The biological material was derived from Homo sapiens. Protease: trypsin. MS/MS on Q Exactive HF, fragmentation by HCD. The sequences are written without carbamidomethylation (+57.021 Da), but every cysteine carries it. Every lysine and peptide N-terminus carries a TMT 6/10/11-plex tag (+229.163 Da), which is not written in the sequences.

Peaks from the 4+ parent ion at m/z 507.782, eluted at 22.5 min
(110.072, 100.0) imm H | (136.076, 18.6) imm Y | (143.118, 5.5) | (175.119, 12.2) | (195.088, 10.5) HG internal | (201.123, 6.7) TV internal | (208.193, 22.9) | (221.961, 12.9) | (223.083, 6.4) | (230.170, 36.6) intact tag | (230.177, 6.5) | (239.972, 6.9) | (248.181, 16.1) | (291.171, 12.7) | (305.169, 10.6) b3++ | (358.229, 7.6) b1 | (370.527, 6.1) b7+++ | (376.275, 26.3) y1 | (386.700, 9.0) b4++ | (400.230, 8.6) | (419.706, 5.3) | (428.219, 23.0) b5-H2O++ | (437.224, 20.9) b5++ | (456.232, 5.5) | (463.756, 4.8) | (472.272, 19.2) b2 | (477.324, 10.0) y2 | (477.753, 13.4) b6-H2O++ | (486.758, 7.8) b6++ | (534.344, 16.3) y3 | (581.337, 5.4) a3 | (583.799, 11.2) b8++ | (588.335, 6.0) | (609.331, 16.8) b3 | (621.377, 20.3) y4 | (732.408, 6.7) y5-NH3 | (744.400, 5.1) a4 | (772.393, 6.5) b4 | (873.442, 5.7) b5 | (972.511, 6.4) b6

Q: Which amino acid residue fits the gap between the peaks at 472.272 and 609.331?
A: The gap is 137.059, which matches histidine (H), residue mass 137.059.

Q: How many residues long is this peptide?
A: It has 14 residues.

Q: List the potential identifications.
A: QNHYTVHGLQSGTK
Probability: 0.99
Next best: n/a